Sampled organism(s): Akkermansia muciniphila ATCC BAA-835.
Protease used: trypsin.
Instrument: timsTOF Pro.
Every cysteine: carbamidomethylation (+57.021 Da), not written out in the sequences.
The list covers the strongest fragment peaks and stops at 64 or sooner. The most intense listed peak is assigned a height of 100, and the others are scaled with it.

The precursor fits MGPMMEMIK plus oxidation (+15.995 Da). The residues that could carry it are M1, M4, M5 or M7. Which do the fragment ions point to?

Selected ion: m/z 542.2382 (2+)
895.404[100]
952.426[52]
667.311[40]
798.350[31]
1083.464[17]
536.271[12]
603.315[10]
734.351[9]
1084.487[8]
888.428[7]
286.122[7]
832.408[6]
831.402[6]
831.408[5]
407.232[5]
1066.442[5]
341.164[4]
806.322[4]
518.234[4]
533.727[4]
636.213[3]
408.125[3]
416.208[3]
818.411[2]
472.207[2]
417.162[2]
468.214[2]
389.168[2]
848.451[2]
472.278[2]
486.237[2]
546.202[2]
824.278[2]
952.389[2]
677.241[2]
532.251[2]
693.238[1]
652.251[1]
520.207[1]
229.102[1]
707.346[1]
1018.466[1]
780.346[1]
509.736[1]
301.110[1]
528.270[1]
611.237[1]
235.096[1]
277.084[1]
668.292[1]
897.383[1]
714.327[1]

Modified at M7: MGPMMEM[Oxidation]IK. The assignment to M7 agrees with y3 at 407.232, y4 at 536.271 and b6 at 677.241, while the assignment to M5 does not. Compatible with y3 at 407.232, y4 at 536.271 and y5 at 667.311: M7. Not compatible: M4. The fragment evidence, y5 at 667.311, y7 at 895.404 and y8 at 952.426, agrees with M7 but not with M1.

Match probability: 99%
Fragment annotation:
int EM[Oxidation]: 277.084
b3: 286.122
a4: 389.168
y3: 407.232
int MEM[Oxidation]: 408.125
b4: 417.162
y4-CH4SO: 472.278
precursor-NH3^2: 533.727
y4: 536.271
y5-CH4SO: 603.315
int PMMEM[Oxidation]: 636.213
y5: 667.311
b6: 677.241
y6-CH4SO: 734.351
y6-H2O: 780.346
y6: 798.350
b7: 824.278
y7-CH4SO: 831.408
y8-CH4SO: 888.428
y7: 895.404
y8: 952.426
precursor: 1083.464